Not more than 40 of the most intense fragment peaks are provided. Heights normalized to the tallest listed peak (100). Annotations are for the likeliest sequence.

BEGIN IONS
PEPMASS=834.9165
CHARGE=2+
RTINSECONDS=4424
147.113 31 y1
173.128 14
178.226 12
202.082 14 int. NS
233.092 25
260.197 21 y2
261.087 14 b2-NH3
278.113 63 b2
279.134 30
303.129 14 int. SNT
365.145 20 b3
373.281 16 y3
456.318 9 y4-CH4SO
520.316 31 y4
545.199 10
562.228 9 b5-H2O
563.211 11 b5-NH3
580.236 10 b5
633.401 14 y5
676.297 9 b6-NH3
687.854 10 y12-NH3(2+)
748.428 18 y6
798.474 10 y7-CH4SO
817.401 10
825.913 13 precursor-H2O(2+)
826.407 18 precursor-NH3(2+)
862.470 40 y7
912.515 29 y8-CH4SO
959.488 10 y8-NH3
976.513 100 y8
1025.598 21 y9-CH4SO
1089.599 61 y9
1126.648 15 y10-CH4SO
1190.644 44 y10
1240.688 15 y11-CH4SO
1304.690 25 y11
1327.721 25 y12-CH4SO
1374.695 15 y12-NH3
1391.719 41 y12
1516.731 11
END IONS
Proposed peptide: YNSNTLNNDIM(+15.99)LIK, probability 99%
Precursor mass error: -0.3 ppm | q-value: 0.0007 | Neutral mass: 1667.818 Da | Peptide ends: one end was not made by the enzyme | Residues whose order the peaks leave open: Y1-N2

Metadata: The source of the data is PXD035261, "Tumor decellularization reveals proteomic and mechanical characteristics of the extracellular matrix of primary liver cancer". The sample material stems from Homo sapiens. The peptides come from proteins digested with trypsin. The instrument was Orbitrap Fusion Lumos, and the fragmentation method was HCD.